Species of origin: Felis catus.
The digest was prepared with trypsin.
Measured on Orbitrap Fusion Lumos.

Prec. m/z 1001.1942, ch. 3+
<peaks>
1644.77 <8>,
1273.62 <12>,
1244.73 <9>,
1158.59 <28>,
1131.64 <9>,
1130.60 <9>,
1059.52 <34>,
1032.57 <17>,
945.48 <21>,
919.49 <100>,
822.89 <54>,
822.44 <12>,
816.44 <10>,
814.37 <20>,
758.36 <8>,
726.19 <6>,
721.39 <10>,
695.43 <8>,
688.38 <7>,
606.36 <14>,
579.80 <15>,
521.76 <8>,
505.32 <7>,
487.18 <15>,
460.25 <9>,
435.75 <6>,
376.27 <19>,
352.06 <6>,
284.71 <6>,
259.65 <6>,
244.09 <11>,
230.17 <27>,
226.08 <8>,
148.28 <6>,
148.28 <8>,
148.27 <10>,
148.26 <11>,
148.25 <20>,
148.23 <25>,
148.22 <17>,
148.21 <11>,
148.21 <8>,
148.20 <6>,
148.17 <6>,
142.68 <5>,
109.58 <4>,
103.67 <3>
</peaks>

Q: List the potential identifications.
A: [TMT6plex]-SLGSNQENVDQNEIIVIPTDTEK[TMT6plex] (firm, 99%)

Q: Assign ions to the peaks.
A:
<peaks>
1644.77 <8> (b13),
1273.62 <12> (b10),
1244.73 <9> (y9),
1158.59 <28> (b9),
1131.64 <9> (y8),
1130.60 <9> (a9),
1059.52 <34> (b8),
1032.57 <17> (y7),
945.48 <21> (b7),
919.49 <100> (y6),
822.89 <54> (unknown),
822.44 <12> (y5),
816.44 <10> (b6),
814.37 <20> (unknown),
758.36 <8> (unknown),
726.19 <6> (unknown),
721.39 <10> (y4),
695.43 <8> (unknown),
688.38 <7> (b5),
606.36 <14> (y3),
579.80 <15> (unknown),
521.76 <8> (unknown),
505.32 <7> (y2),
487.18 <15> (internal DQNE),
460.25 <9> (y6++),
435.75 <6> (unknown),
376.27 <19> (y1),
352.06 <6> (unknown),
284.71 <6> (unknown),
259.65 <6> (unknown),
244.09 <11> (internal EN),
230.17 <27> (cleaved tag),
226.08 <8> (internal EN-H2O),
148.28 <6> (unknown),
148.28 <8> (unknown),
148.27 <10> (unknown),
148.26 <11> (unknown),
148.25 <20> (unknown),
148.23 <25> (unknown),
148.22 <17> (unknown),
148.21 <11> (unknown),
148.21 <8> (unknown),
148.20 <6> (unknown),
148.17 <6> (unknown),
142.68 <5> (unknown),
109.58 <4> (unknown),
103.67 <3> (unknown)
</peaks>

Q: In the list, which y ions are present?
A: y1, y2, y3, y4, y5, y6, y7, y8 and y9.

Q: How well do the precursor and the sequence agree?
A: The error is -1.6 ppm, given a calculated m/z of 1001.1958.

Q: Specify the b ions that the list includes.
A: b5, b6, b7, b8, b9, b10 and b13.

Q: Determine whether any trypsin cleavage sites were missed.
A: The peptide contains none.